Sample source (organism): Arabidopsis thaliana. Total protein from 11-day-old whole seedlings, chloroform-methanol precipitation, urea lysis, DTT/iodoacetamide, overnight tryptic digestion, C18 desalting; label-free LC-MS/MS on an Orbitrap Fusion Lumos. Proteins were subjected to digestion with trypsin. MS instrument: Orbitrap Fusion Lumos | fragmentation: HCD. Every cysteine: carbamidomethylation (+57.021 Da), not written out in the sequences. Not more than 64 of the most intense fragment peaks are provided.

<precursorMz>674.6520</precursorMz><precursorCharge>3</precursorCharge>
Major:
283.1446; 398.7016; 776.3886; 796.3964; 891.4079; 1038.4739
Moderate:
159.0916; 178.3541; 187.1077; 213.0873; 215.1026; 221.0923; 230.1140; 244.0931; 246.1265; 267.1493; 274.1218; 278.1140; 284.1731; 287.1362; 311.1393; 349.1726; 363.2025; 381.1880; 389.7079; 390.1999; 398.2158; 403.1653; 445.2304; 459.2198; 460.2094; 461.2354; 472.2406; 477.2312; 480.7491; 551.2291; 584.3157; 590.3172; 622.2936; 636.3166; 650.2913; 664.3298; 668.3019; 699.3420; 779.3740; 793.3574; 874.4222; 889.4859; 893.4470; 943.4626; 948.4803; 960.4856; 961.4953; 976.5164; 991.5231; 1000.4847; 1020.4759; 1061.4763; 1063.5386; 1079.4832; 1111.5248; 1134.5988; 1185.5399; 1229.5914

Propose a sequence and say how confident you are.
1) YGGLCLETQGFPDSVNHK, 0.99

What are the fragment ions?
221.0923 (b2) | 278.1140 (b3) | 284.1731 (y2) | 287.1362 (int. TQG) | 381.1880 (y3-NH3) | 398.2158 (y3) | 398.7016 (y7(2+)) | 403.1653 (int. CLE) | 472.2406 (y8(2+)) | 551.2291 (b5) | 584.3157 (y5) | 650.2913 (int. PDSVNH) | 699.3420 (y6) | 779.3740 (y7-NH3) | 793.3574 (b7) | 796.3964 (y7) | 943.4626 (y8) | 1000.4847 (y9) | 1061.4763 (b10-H2O) | 1079.4832 (b10) | 1111.5248 (y10-NH3) | 1229.5914 (y11)
Further peaks fit a co-eluting peptide: YFFDGEIQSDK (2+, m/z 674.81): 311.1393 (b2) | 349.1726 (y3) | 477.2312 (y4) | 590.3172 (y5) | 891.4079 (y8) | 1038.4739 (y9) | 1185.5399 (y10)